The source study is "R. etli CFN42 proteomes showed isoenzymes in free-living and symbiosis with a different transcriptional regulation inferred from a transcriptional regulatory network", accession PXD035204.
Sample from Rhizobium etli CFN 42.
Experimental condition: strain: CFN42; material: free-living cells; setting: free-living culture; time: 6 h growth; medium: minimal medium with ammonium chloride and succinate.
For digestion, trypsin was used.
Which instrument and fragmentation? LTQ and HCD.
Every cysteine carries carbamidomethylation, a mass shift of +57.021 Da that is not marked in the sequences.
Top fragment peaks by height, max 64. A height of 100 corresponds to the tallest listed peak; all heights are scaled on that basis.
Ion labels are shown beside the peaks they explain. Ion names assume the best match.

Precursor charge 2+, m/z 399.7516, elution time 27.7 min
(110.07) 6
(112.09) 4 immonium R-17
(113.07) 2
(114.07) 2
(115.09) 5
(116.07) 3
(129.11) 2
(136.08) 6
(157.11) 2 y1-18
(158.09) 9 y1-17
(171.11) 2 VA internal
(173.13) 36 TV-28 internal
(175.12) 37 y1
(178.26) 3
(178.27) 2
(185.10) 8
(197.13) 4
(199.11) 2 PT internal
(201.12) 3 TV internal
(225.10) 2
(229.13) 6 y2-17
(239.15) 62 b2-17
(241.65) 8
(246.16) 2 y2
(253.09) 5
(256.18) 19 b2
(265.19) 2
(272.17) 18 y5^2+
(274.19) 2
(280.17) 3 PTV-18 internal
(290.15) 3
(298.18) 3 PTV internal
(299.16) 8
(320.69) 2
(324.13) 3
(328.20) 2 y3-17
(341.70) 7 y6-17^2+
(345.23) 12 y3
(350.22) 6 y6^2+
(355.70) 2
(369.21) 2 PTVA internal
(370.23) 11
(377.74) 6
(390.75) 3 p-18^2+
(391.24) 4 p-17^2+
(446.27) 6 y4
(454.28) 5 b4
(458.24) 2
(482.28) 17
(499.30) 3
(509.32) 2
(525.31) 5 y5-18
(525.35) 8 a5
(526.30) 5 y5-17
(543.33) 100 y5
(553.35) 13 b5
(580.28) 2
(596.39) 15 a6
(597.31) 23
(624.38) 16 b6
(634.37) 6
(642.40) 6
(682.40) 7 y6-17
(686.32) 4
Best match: VRPTVAR (0.99)
Calculated mass: 797.4872 Da | Error: +1.8 ppm | Precursor neutral mass: 797.489 Da | Order taken from the database: none